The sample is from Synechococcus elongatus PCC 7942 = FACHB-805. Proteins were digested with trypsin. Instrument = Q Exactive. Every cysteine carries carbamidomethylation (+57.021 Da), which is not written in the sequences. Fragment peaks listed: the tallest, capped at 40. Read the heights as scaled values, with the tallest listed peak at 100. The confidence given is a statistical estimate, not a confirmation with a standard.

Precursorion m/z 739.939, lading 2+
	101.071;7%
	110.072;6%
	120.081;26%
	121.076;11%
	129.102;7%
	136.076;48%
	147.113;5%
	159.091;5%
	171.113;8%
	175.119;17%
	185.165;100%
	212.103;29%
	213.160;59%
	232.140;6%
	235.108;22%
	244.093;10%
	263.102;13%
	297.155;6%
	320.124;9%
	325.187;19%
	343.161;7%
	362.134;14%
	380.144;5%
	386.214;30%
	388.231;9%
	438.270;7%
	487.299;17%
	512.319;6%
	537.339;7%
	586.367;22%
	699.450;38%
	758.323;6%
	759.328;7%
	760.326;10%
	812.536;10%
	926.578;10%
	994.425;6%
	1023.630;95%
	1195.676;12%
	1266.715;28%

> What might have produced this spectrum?
  IVAGDPNILVVNVR (very strong, 99%)

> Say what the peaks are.
175.119: y1; 388.231: y3; 487.299: y4; 586.367: y5; 699.450: y6; 812.536: y7; 926.578: y8; 1023.630: y9; 512.319: y9^2; 1195.676: y11; 1266.715: y12; 213.160: b2; 185.165: a2; 171.113: VA internal; 212.103: PN internal; 244.093: AGD internal; 325.187: PNI internal; 343.161: VAGD internal; 438.270: PNIL internal; 537.339: PNILV internal

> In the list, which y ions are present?
y1, y3, y4, y5, y6, y7, y8, y9, y11 and y12.

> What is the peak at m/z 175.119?
You are looking at y1 at m/z 175.119, which corresponds to the last residue (R), charge 1+.

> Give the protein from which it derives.
Phycobiliprotein ApcE (apcE, P28035, Synechococcus sp.), residues 173 to 186.